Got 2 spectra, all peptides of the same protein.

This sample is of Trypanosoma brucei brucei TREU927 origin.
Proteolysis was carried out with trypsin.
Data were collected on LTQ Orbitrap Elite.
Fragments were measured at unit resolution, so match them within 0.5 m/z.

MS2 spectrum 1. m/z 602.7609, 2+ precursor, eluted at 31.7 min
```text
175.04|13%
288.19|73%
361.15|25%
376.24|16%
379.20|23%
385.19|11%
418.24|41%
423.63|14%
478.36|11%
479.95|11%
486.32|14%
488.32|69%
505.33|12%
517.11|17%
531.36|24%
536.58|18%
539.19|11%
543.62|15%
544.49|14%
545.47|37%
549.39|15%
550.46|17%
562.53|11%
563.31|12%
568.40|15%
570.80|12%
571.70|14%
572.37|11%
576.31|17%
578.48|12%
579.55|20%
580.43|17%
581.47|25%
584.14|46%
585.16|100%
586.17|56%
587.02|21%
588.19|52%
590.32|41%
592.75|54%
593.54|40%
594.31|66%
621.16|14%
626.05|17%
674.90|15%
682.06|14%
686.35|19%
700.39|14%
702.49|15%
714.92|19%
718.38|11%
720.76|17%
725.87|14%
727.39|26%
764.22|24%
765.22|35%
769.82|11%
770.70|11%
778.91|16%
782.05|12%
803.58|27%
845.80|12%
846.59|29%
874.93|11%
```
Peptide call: DNEC[Carbamidomethyl]HAVFGR - near certain, 99%
Matched peaks:
175.04: y1
379.20: y3
478.36: y4
488.32: y8²⁺
545.47: y9²⁺
549.39: y5
686.35: y6
727.39: b6
846.59: y7

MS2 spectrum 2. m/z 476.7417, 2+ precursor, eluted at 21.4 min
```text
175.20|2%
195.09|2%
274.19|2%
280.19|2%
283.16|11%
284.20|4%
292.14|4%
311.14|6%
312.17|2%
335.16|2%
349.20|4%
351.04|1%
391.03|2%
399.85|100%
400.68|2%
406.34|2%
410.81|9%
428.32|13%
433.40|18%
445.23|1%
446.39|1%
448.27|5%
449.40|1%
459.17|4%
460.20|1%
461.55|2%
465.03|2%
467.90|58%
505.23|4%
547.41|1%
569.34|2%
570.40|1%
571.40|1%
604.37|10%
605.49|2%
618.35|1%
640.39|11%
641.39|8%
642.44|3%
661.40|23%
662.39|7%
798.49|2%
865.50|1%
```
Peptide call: PGHGGVIC[Carbamidomethyl]R - near certain, 99%
Matched peaks:
175.20: y1
292.14: b3
335.16: y2
349.20: b4
399.85: y7²⁺
428.32: y8²⁺
448.27: y3
449.40: y3+i
467.90: parent-H2O²⁺
505.23: b6
604.37: y5
605.49: y5+i
618.35: b7
661.40: y6
662.39: y6+i

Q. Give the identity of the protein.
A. 50S ribosomal protein L2, putative (Tb05.27M3.500, Q57Z57).

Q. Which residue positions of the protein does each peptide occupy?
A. PGHGGVICR (261-269), DNECHAVFGR (299-308).

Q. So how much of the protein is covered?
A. Together they cover 19 out of 411 residues (5%).